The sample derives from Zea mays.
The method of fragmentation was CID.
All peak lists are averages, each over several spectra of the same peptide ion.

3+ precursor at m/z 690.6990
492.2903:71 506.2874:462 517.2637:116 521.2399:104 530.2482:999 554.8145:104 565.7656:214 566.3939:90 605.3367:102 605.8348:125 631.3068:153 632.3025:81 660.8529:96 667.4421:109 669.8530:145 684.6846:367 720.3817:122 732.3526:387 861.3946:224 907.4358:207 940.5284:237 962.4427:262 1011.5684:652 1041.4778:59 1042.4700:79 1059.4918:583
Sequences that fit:
  KKPVLTSGEAPTETNTSGPR (very strong)
Mods: none | Monoisotopic mass: 2069.0753 Da | Matched intensity: 99% | Backbone bonds with an ion: 10 of 19
Ion assignments:
506.29	b10++
517.26	y5
521.24	y10-H2O++
530.25	y10++
554.81	b11++
565.77	y11++
566.39	b5
605.34	b12++
605.83	b12++ M+1
631.31	y6
632.30	y6 M+1
660.85	b13-H2O++
667.44	b6
669.85	b13++
684.68	prec-H2O+++
720.38	b14++
732.35	y7
861.39	y8
907.44	y18++
940.53	b9
962.44	y9
1011.57	b10
1041.48	y10-H2O
1042.47	y10-NH3
1059.49	y10